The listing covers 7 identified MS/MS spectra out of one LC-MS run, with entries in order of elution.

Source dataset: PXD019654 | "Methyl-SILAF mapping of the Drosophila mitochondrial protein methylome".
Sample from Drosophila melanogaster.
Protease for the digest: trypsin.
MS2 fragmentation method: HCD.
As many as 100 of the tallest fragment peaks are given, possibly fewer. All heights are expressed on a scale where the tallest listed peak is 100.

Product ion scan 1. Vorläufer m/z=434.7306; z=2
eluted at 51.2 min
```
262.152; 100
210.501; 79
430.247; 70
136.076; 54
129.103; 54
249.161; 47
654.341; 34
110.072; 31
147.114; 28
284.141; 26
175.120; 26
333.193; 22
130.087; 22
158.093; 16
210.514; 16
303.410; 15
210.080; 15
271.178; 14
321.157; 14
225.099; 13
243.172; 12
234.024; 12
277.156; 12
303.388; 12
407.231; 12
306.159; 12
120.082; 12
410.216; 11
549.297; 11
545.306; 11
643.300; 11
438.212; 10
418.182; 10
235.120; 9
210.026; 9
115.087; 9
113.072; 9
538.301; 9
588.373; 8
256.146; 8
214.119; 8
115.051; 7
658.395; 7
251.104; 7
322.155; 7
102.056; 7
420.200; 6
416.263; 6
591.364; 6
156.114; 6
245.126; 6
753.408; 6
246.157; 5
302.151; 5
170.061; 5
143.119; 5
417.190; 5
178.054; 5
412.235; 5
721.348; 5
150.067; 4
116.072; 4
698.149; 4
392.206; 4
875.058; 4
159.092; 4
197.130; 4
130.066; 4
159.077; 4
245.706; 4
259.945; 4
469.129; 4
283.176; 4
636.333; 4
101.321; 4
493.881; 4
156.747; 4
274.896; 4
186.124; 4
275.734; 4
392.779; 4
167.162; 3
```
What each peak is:
* 110.072 = immonium H
* 115.051 = b2
* 129.103 = y1-H2O
* 130.087 = y1-NH3
* 147.114 = y1
* 159.092 = immonium W
* 186.124 = a3
* 214.119 = b3
* 322.155 = internal SHP
* 333.193 = y2
* 410.216 = a5
* 412.235 = y3-H2O
* 420.200 = b5-H2O
* 430.247 = y3
* 438.212 = b5
* 549.297 = y4-H2O
* 636.333 = y5-H2O
* 654.341 = y5
* 721.348 = b7
* 753.408 = y6
Rank 1: GGVSHPWK at M+1
Estimated confidence: 98%
Next best: -
Monoisotopic mass: 866.4399 Da
Residues whose order the peaks leave open: S4-H5

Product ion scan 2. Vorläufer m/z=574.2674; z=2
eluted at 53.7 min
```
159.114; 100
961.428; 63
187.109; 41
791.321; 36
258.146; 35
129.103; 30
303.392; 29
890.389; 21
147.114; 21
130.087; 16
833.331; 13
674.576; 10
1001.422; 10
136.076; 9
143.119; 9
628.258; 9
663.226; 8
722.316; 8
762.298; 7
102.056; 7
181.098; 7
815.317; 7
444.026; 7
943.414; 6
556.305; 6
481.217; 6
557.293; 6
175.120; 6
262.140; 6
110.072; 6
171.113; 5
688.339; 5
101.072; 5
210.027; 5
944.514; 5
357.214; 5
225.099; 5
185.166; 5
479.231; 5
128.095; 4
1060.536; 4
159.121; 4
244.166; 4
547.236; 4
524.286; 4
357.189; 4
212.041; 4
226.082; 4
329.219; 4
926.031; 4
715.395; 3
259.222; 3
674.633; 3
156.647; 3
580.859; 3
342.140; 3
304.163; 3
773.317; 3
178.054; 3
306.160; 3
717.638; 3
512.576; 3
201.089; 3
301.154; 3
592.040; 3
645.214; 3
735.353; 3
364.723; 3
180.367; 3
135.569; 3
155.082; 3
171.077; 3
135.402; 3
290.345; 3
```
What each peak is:
* 101.072 = immonium Q
* 129.103 = y1-H2O
* 130.087 = y1-NH3
* 136.076 = immonium Y
* 143.119 = internal VA-CO
* 147.114 = y1
* 159.114 = a2
* 171.113 = internal VA
* 187.109 = b2
* 258.146 = b3
* 262.140 = y2
* 329.219 = a4
* 357.214 = b4
* 481.217 = y8++
* 628.258 = y5
* 773.317 = y6-H2O
* 791.321 = y6
* 890.389 = y7
* 943.414 = y8-H2O
* 961.428 = y8
* 1001.422 = b9
Rank 1: SVAVYSEQDK with a sodium ion in place of a proton (+21.982 Da) (unlocalised)
Estimated confidence: 90%
Next best: -

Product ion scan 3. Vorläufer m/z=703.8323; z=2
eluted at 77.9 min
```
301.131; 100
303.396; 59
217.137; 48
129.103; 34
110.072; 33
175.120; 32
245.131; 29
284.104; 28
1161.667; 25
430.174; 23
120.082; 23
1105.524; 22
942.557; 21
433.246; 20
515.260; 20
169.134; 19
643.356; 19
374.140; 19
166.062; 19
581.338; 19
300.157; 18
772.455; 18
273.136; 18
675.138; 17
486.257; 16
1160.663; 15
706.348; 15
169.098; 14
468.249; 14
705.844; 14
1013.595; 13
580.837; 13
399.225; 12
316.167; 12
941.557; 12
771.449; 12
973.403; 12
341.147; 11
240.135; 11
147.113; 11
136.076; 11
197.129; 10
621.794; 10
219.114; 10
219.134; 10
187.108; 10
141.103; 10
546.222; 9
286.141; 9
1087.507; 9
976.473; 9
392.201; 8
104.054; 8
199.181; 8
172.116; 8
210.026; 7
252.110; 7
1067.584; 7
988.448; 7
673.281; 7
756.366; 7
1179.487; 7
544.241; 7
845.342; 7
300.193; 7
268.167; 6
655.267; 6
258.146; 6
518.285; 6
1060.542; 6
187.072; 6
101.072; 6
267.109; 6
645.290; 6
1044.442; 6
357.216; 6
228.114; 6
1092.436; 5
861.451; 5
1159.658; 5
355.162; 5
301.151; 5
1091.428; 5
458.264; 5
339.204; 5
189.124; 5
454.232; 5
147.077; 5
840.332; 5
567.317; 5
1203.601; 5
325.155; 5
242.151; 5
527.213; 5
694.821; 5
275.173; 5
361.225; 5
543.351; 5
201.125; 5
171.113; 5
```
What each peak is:
* 101.072 = immonium Q
* 110.072 = immonium H
* 120.082 = immonium F
* 136.076 = immonium Y
* 171.113 = y2-H2O
* 189.124 = y2
* 273.136 = a2
* 301.131 = b2
* 301.151 = internal DGK
* 316.167 = internal PFA
* 341.147 = internal DQP
* 430.174 = b3
* 433.246 = y4
* 621.794 = y11++
* 845.342 = b7
* 861.451 = y8
* 973.403 = b8
* 976.473 = y9
* 1087.507 = y10-H2O
* 1105.524 = y10
Rank 1: YHEDGKDQPFAV at M+1
Estimated confidence: 90%
Next best: -
Monoisotopic mass: 1404.6310 Da
Residues whose order the peaks leave open: G5-D7, P9-F10, A11-V12

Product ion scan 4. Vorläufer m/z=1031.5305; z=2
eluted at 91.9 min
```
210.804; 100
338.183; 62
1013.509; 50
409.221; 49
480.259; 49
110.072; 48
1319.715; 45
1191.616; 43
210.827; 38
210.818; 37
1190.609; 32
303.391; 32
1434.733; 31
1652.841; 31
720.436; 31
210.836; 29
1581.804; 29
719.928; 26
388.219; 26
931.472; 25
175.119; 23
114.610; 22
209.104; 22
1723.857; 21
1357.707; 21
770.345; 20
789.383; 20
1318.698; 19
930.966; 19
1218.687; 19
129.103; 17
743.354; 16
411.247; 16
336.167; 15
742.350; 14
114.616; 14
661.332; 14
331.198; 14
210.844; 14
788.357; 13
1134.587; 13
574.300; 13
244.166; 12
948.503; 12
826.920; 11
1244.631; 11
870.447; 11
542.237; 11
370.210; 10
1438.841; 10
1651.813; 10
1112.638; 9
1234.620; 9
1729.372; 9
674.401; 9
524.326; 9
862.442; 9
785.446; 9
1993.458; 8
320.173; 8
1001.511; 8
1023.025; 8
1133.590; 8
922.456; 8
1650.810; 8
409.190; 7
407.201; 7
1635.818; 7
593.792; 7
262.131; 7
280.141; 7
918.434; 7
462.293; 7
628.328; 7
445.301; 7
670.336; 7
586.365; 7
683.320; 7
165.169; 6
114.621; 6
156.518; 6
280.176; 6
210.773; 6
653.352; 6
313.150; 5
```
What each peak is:
* 110.072 = immonium H
* 175.119 = y1
* 280.141 = internal HAA
* 320.173 = b3-H2O
* 338.183 = b3
* 409.221 = b4
* 411.247 = y3
* 480.259 = b5
* 524.326 = y4
* 742.350 = b7
* 743.354 = b7 M+1
* 785.446 = y6
* 826.920 = y14++
* 862.442 = y15++
* 870.447 = b8
* 922.456 = y16-NH3++
* 930.966 = y16++
* 931.472 = y7-NH3
* 948.503 = y7
* 1134.587 = y9
* 1434.733 = y12
* 1581.804 = y13
* 1635.818 = y14-NH3
* 1650.810 = b15
* 1651.813 = b15 M+1
* 1652.841 = y14
* 1723.857 = y15
Rank 1: TVHAAFDKGGQ[+0.9840]YFNIHVR at M+1
Estimated confidence: 85%
Next best: another sequence or form [15%]
Monoisotopic mass: 2060.0228 Da
Residues whose order the peaks leave open: T1-V2, G10-Q11, F13-N14, H16-V17

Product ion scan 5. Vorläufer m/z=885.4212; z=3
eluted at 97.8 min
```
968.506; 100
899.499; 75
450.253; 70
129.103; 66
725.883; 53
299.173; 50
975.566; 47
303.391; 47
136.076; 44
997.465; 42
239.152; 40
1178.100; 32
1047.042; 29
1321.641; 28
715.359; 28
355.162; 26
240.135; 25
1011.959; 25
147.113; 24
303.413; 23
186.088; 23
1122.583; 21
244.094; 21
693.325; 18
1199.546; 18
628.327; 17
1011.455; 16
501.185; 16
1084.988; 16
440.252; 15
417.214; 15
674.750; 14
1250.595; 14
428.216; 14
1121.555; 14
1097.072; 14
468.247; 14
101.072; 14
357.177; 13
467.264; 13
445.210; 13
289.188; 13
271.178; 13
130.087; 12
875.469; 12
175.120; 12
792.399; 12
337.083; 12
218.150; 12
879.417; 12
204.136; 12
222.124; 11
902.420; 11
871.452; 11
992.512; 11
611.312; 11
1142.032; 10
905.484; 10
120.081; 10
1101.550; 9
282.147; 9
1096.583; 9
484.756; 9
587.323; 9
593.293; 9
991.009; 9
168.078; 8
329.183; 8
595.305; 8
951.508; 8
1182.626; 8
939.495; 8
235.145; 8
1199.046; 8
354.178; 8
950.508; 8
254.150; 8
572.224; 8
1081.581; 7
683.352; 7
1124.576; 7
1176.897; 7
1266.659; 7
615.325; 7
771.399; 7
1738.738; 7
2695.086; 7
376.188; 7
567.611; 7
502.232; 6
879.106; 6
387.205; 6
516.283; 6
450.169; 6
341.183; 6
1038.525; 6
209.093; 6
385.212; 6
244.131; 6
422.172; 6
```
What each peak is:
* 101.072 = a1
* 120.081 = immonium F
* 129.103 = y1-H2O
* 130.087 = y1-NH3
* 147.113 = y1
* 218.150 = y2
* 239.152 = b2-H2O
* 240.135 = b2-NH3
* 271.178 = y3-H2O
* 289.188 = y3
* 354.178 = b3-H2O
* 355.162 = b3-NH3
* 376.188 = internal DIF
* 450.253 = y8++
* 467.264 = b4-H2O
* 468.247 = b4-NH3
* 628.327 = y6-H2O
* 879.417 = prec-NH3+++
* 899.499 = y8
* 902.420 = y16++
* 1011.455 = y18++
* 1011.959 = y18++ M+1
* 1084.988 = y19++
* 1101.550 = y10
* 1199.046 = y21++
* 1199.546 = y21++ M+1
Rank 1: QKDIFSMDVTEEESDPREVEAAK at M+1
Estimated confidence: 90%
Next best: -
Monoisotopic mass: 2652.2225 Da
Residues whose order the peaks leave open: Q1-K2, D3-I4, S6-M7, D8-E13, S14-D15, P16-E20

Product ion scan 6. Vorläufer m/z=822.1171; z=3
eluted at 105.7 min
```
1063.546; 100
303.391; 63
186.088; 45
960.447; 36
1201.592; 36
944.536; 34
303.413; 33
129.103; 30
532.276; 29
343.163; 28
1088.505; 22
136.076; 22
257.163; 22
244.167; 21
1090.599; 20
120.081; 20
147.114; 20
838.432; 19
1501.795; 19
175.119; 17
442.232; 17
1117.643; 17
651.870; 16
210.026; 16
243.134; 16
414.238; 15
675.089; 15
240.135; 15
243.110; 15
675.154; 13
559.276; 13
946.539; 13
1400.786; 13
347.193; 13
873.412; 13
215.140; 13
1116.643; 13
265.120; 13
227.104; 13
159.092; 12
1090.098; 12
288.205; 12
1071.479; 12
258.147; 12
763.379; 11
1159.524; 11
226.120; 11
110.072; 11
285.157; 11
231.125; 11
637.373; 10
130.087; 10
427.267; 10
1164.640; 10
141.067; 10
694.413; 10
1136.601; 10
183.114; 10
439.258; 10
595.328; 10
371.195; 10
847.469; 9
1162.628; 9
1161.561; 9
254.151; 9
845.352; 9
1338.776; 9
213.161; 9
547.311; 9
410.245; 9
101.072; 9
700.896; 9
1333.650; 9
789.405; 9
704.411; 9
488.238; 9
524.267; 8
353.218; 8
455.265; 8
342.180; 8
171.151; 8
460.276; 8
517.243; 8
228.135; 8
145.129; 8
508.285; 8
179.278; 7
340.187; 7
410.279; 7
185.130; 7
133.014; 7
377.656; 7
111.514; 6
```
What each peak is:
* 101.072 = immonium Q
* 110.072 = immonium H
* 129.103 = y1-H2O
* 130.087 = y1-NH3
* 136.076 = immonium Y
* 147.114 = y1
* 186.088 = b3
* 228.135 = internal GAV
* 257.163 = a4
* 258.147 = y2-H2O
* 285.157 = b4
* 340.187 = internal PEL
* 342.180 = b5
* 347.193 = y3
* 427.267 = a6
* 439.258 = internal PELV
* 455.265 = b6
* 460.276 = y4
* 517.243 = internal PQYQ
* 532.276 = y9++
* 547.311 = y5
* 700.896 = b14++
* 838.432 = y7
* 944.536 = b10-H2O
* 1063.546 = y9
* 1090.098 = y19++
* 1090.599 = y19++ M+1
* 1162.628 = y10
* 1400.786 = b14
* 1501.795 = y13
Rank 1: GGAVGILEKHPELVPQYQSLAEK at M+1
Estimated confidence: 99%
Next best: -
Monoisotopic mass: 2462.3169 Da
Residues whose order the peaks leave open: G1-A3, L7-H10, P11-L13, P15-Q16, Y17-Q18, A21-E22

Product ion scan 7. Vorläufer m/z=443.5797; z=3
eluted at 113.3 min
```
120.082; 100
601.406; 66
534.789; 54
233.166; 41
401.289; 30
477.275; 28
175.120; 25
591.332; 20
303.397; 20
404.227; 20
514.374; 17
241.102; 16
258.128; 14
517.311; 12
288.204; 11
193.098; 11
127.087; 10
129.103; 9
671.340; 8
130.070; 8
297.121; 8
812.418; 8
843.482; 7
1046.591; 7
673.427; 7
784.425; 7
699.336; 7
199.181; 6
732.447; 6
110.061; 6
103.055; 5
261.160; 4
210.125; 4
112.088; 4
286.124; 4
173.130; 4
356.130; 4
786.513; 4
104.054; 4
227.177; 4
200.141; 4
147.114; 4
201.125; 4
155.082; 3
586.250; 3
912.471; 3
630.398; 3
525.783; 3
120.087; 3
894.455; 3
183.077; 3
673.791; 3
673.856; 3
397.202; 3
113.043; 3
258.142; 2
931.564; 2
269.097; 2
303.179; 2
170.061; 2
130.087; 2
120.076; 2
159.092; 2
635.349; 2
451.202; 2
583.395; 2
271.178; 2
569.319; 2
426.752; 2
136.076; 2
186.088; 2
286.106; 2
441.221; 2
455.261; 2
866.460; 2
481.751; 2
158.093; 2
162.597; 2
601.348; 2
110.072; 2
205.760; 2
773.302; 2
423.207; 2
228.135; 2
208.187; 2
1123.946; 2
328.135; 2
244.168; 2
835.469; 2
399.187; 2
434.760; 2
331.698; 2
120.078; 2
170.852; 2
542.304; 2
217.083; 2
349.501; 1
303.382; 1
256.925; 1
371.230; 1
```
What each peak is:
* 112.088 = immonium R-NH3
* 120.082 = immonium F
* 158.093 = y1-NH3
* 173.130 = internal SL-CO
* 175.120 = y1
* 199.181 = internal LL-CO
* 201.125 = internal SL
* 227.177 = internal LL
* 233.166 = a2
* 261.160 = b2
* 303.179 = y2
* 404.227 = y3
* 517.311 = y4
* 525.783 = y9-H2O++
* 534.789 = y9++
* 586.250 = b5
* 591.332 = y10++
* 630.398 = y5
* 671.340 = a6
* 699.336 = b6
* 784.425 = a7
* 812.418 = b7
* 931.564 = y8
Rank 1: FIDTSLLITQR + a sodium ion in place of a proton (+21.982 Da) (site open)
Estimated confidence: 90%
Next best: -